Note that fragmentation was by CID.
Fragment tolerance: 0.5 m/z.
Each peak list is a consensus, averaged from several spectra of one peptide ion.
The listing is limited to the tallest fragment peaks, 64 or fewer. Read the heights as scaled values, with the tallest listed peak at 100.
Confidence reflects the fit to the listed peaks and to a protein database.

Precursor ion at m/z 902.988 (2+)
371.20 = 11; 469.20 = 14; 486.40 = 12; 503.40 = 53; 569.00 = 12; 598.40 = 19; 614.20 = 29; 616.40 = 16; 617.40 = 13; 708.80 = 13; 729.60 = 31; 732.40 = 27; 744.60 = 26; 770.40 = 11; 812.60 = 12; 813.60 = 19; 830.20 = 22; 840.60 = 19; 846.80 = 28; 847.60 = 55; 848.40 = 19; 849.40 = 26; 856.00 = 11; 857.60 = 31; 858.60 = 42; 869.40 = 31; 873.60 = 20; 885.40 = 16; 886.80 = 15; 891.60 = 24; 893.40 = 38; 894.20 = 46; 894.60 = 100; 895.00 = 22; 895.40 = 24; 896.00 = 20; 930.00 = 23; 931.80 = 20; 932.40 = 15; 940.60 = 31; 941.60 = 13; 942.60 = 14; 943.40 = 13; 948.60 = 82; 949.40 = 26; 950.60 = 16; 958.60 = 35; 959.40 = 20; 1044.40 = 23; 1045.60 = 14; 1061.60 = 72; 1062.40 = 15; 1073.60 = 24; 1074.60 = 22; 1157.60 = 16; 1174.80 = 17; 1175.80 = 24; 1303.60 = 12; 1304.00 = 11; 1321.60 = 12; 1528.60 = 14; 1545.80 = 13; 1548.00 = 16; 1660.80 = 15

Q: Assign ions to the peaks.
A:
- 486.40: y4-NH3
- 503.40: y4
- 732.40: y6
- 744.60: b6
- 840.60: b7-NH3
- 846.80: y14^2
- 847.60: y7
- 848.40: y7 isotope
- 857.60: b7
- 894.20: p-H2O^2
- 940.60: b8-H2O
- 948.60: y8
- 949.40: y8 isotope
- 958.60: b8
- 959.40: b8 isotope
- 1061.60: y9
- 1062.40: y9 isotope
- 1073.60: b9
- 1157.60: b10-NH3 or y10-NH3
- 1174.80: y10 or b10
- 1321.60: y11
- 1545.80: b13

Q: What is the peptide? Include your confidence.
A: LLQEFLLTDTQDQLK, 99%

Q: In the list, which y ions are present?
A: y4, y6, y7, y8, y9, y11 and y14.

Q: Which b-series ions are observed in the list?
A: b6, b7, b8, b9 and b13.

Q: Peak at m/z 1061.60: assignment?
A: The m/z 1061.60 peak is y9, meaning the last 9 residues (LTDTQDQLK), charge 1+.